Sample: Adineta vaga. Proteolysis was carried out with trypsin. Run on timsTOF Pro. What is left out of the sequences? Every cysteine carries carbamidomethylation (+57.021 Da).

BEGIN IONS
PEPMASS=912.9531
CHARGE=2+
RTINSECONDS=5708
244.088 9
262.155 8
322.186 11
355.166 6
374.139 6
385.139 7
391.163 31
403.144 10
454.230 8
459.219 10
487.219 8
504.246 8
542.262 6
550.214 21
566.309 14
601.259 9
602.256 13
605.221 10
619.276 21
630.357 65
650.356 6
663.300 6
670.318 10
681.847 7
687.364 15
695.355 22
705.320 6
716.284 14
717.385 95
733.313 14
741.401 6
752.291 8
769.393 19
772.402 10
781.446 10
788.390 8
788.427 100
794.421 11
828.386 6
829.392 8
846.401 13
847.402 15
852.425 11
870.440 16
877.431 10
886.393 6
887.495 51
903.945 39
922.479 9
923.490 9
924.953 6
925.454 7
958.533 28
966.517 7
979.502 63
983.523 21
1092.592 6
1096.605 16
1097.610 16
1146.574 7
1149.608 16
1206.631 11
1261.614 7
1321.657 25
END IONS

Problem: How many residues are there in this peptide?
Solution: Residue count: 16.

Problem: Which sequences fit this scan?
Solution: {"QDFIDGGIGQVEMLFR": "high, 99%"}

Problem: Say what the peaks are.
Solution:
- b2+, 244.088
- y2+, 322.186
- b3-NH3+, 374.139
- b3+, 391.163
- b4-NH3+, 487.219
- b4+, 504.246
- y4+, 566.309
- b5-H2O+, 601.259
- b5-NH3+, 602.256
- b5+, 619.276
- y5+, 695.355
- a7+, 705.320
- b7-NH3+, 716.284
- b7+, 733.313
- y6+, 794.421
- b8-H2O+, 828.386
- b8+, 846.401
- b9-NH3+, 886.393
- precursor-H2O++, 903.945
- y7+, 922.479
- y7+ isotope, 923.490
- y8+, 979.502
- y9+, 1092.592
- y10+, 1149.608
- y11+, 1206.631
- y12+, 1321.657
Probable second peptide in the scan: IAMPEQVTLLFETGDMAVASPATVSR [z=3] - b5+ 542.262, y6+ 630.357, b6+ 670.318, y7+ 717.385, b7+ 769.393, y8+ 788.427, b8+ 870.440, y9+ 887.495, y10+ 958.533, b9+ 983.523, b10+ 1096.605, y13+ 1261.614